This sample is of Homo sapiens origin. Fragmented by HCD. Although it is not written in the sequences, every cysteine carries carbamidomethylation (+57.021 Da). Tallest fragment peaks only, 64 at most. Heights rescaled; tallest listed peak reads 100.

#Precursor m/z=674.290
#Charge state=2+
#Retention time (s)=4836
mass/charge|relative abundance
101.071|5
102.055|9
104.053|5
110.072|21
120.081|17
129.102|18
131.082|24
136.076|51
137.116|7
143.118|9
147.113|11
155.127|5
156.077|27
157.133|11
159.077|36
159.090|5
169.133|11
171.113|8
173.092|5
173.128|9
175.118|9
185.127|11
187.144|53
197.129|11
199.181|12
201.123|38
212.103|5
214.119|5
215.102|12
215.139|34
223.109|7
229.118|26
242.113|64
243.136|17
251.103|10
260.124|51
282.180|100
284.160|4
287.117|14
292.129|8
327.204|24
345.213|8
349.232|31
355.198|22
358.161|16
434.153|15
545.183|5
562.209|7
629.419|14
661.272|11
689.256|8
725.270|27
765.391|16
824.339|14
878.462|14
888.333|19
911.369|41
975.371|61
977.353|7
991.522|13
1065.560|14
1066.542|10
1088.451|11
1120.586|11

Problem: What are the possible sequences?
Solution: SATISYYQM[Oxidation]MH - fairly confident

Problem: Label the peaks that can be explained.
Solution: imm. Q 101.071, imm. M 104.053, imm. H 110.072, a2 131.082, imm. Y 136.076, y1 156.077, b2 159.077, b3-H2O 242.113, b3 260.124, y2 287.117, b4-H2O 355.198, y3 434.153, y4-NH3 545.183, y4 562.209, y5-CH4SO 661.272, y5 725.270, y6-CH4SO 824.339, y6 888.333, y7-CH4SO 911.369, y7 975.371, y8 1088.451

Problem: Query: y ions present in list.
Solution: y1, y2, y3, y4, y5, y6, y7 and y8.

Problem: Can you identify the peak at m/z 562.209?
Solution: m/z 562.209 represents y4, namely the last 4 residues (QMMH), charge 1+.